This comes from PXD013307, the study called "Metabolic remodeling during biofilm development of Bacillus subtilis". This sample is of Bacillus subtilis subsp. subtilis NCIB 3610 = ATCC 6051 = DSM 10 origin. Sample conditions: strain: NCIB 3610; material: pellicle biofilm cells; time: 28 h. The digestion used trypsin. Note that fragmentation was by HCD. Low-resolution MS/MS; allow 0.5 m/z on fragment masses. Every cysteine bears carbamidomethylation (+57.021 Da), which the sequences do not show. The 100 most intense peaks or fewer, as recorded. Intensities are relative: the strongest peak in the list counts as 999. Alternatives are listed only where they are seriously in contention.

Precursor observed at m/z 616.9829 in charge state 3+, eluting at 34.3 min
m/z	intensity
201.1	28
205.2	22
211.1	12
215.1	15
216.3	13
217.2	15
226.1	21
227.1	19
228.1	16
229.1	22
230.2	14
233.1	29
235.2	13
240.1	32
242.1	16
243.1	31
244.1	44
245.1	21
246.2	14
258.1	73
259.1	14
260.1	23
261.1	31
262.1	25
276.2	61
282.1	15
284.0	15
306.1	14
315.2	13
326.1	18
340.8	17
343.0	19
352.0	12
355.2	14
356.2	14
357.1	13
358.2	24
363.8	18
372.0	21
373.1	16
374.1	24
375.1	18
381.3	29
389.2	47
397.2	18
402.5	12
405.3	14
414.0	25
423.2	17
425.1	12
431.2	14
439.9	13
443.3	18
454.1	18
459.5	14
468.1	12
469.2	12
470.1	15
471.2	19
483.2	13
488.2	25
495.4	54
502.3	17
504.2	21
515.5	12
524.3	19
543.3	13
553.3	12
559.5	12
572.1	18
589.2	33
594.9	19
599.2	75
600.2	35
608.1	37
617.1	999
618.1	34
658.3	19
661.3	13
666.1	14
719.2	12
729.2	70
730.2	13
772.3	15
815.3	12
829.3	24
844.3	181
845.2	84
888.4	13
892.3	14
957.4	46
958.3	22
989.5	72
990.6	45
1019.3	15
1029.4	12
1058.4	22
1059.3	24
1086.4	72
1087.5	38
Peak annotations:
389.2 → y3+
397.2 → b3+
Possible sequences:
#1 MKHLTTMSELGTEEIK selected as M+1 (tentative)
#2 WANQWTSSSLWKNLK (doubtful)
The fragments do not clearly separate these candidates.
Neutral mass: 1847.927 Da (M+1 peak)